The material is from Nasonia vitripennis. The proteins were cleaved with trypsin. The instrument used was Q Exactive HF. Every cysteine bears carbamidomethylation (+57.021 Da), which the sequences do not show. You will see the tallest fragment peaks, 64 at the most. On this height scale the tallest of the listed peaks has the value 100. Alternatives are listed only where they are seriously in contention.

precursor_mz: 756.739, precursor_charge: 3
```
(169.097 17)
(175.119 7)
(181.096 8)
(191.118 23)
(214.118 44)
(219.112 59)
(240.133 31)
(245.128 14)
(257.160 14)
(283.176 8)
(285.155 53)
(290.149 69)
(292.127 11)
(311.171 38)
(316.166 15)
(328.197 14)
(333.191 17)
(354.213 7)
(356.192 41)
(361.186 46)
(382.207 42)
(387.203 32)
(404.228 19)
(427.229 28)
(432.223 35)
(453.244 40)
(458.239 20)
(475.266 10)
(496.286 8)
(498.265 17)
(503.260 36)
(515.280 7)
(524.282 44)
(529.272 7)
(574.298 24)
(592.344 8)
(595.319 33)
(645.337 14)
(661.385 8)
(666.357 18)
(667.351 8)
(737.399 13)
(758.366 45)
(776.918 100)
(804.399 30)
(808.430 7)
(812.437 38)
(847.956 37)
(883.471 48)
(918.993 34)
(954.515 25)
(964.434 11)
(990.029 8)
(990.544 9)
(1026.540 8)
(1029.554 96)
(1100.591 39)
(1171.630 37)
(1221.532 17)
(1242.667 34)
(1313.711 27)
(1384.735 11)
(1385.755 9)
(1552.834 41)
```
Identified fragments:
- 169.097: int(AP)
- 191.118: a2
- 214.118: int(AAA)
- 219.112: b2
- 240.133: int(AAP)
- 285.155: int(AAAA)
- 290.149: b3
- 311.171: int(AAAP)
- 333.191: a4
- 361.186: b4
- 382.207: int(PAAAA)
- 387.203: y6-NH3++
- 404.228: a5
- 432.223: b5
- 453.244: int(PAAAAA)
- 458.239: y8-NH3++
- 475.266: a6
- 503.260: b6
- 515.280: y9++
- 574.298: b7
- 645.337: b8
- 661.385: y5
- 776.918: y16++
- 812.437: y17++
- 847.956: y18++
- 883.471: y19++
- 918.993: y20++
- 954.515: y21++
- 990.029: y22++
- 1026.540: b13
- 1029.554: y9
- 1100.591: y10
- 1171.630: y11
- 1242.667: y12
- 1313.711: y13
- 1384.735: y14
- 1552.834: y16
Proposed peptide: FAAAAAAAAPAAAAAAPAAEKKEEK - near certain, 99%
Elemental formula: C100H162N28O32 | Monoisotopic mass: 2267.1910 Da | Cleavages seen: 15 of 24 | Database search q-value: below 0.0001 | From protein: 60S acidic ribosomal protein P0 (100114285, A0A7M7QVV3) | Position in protein: 275-299 | Order not shown by the fragments: F1-A2, P10-A11, P17-E20, K21-K25